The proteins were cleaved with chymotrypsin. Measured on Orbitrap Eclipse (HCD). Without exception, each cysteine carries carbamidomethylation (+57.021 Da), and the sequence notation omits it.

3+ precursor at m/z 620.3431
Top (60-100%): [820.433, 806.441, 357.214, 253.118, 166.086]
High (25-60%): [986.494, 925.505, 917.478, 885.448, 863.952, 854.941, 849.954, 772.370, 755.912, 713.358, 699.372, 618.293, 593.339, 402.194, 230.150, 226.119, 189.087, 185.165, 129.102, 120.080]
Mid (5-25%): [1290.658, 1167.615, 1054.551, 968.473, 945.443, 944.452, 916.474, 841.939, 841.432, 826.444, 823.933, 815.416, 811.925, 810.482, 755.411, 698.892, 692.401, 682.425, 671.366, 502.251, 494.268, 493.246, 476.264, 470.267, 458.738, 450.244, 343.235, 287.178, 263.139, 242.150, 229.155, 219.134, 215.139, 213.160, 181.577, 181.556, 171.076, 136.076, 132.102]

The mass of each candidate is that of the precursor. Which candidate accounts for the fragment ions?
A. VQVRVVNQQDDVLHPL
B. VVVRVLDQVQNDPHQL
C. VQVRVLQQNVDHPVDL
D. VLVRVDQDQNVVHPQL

Best fit: D
Number of matched b and y ions: 2 for A, 2 for B, 1 for C and 12 for D.

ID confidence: secure
Peak annotations:
y1 132.10
a2 185.17
b2 213.16
y2-H2O 242.15
y3 357.21
internal NVVH 450.24
y4-H2O 476.26
y4 494.27
y5 593.34
b6 682.43
y6 692.40
y7 806.44
b7 810.48
y14-NH3^2 815.42
y14^2 823.93
y8-NH3 917.48
b8 925.51
b10 1167.62